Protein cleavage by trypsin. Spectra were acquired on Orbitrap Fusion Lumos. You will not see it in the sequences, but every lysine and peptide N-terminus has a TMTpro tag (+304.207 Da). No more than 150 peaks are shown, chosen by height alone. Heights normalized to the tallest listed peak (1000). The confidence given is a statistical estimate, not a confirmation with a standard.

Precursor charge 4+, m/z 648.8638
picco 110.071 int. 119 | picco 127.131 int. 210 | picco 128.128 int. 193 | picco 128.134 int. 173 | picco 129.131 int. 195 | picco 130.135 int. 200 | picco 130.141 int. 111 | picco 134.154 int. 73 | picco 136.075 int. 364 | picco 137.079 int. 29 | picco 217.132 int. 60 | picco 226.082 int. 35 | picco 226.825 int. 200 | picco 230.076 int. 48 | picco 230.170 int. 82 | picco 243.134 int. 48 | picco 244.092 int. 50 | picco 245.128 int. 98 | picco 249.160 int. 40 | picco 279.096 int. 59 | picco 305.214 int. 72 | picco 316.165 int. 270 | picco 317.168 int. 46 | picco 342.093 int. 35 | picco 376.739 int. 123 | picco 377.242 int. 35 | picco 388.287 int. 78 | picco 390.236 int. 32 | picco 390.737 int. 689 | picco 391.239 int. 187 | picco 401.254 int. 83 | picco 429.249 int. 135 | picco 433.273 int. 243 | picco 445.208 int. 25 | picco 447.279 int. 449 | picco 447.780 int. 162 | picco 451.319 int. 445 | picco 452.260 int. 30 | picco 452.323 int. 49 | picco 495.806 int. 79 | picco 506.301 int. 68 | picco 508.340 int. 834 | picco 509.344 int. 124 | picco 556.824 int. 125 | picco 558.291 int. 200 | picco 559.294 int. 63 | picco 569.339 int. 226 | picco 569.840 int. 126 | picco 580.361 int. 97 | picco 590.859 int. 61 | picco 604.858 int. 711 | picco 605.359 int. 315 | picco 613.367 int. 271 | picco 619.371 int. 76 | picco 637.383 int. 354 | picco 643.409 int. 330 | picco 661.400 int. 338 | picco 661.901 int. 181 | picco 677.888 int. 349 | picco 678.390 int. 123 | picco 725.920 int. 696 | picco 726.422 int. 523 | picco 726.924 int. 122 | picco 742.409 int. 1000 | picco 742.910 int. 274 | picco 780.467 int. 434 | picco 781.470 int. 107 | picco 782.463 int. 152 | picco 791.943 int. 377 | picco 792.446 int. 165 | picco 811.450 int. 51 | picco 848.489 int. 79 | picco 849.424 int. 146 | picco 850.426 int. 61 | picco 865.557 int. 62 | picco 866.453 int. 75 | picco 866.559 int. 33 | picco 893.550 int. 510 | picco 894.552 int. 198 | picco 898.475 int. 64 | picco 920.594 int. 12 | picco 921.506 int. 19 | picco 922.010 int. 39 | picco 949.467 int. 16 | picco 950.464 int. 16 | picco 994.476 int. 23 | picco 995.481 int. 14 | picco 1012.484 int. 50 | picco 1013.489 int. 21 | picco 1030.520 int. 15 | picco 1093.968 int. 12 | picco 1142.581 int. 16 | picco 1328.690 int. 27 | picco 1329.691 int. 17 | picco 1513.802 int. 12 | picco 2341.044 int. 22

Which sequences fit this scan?
* QPLHIPFAIELYDNEGK 0.99

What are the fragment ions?
451.319	y1 +K
508.340	y2 +G
637.383	y3 +E
866.453	y5 +DN
433.273	b1 +Q
643.409	b3 +PL
780.467	b4 +H
390.737	b4^2
893.550	b5 +I
447.279	b5^2
495.806	b6^2 +P
569.339	b7^2 +F
604.858	b8^2 +A
661.400	b9^2 +I
725.920	b10^2 +E
782.463	b11^2 +L
921.506	b13^2 +YD
619.371	y3-18
849.424	y5-17
1012.484	y6-17
898.475	y13-17^2
865.557	a5
217.132	internal PF-28
226.082	internal NE-18
230.076	internal DN
243.134	internal IE
244.092	internal NE
245.128	internal PF
279.096	internal YD
316.165	internal PFA
429.249	internal IPFA
558.291	internal PFAIE
110.071	immonium H
136.075	immonium Y
305.214	tag ion
127.131	reporter ion
128.128	reporter ion
128.134	reporter ion
129.131	reporter ion
130.135	reporter ion
130.141	reporter ion
134.154	reporter ion
137.079	immonium Y 13C
317.168	internal PFA 13C
391.239	b4^2 13C
447.780	b5^2 13C
452.323	y1 13C
509.344	y2 13C
559.294	internal PFAIE 13C
569.840	b7^2 13C
605.359	b8^2 13C
661.901	b9^2 13C
726.422	b10^2 13C
726.924	b10^2 13C2
781.470	b4 13C
850.426	y5-17 13C
866.559	a5 13C
894.552	b5 13C
922.010	b13^2 13C
1013.489	y6-17 13C